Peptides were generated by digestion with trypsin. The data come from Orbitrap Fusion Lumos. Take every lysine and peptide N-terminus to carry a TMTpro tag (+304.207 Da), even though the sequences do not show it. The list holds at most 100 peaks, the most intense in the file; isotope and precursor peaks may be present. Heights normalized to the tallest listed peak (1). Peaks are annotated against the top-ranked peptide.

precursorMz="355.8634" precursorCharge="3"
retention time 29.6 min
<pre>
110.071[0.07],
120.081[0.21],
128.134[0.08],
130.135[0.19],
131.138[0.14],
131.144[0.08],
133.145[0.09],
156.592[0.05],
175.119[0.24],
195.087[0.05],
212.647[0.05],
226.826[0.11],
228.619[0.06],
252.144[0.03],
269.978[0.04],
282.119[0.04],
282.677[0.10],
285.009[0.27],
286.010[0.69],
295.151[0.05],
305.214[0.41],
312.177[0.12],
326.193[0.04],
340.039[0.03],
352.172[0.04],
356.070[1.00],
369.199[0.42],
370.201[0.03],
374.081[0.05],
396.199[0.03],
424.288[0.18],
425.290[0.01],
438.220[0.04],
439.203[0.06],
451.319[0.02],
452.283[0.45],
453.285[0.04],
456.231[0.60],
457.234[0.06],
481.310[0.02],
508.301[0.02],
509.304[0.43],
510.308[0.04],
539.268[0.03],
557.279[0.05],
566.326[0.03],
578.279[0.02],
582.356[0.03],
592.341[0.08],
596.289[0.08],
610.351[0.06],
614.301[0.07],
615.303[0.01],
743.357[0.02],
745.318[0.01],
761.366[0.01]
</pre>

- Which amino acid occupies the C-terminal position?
  Residue: arginine (R).

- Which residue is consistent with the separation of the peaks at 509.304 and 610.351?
  The gap amounts to 101.047; the matching residue is threonine (T) at residue mass 101.048.

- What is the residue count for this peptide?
  7 residues.

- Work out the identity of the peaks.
  y1 175.119, y2 312.177, y2++ 156.592, y3 369.199, y4 456.231, y4++ 228.619, y5 557.279, y6 614.301, b1 452.283, b2 509.304, b3 610.351, y2-NH3 295.151, y3-NH3 352.172, y4-H2O 438.220, y4-NH3 439.203, y5-H2O 539.268, y6-H2O 596.289, b3-H2O 592.341, a1 424.288, a2 481.310, a3 582.356, internal-GH 195.087, internal-SGH 282.119, immonium H 110.071, immonium F 120.081, intact tag 305.214, tag reporter 128.134, tag reporter 130.135, tag reporter 131.138, tag reporter 131.144, tag reporter 133.145, y3 isotope 370.201, a1 isotope 425.290, b1 isotope 453.285, y4 isotope 457.234, b2 isotope 510.308, y6 isotope 615.303

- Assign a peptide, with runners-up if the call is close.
  * FGTSGHR, 0.99

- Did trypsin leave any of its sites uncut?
  No missed cleavages.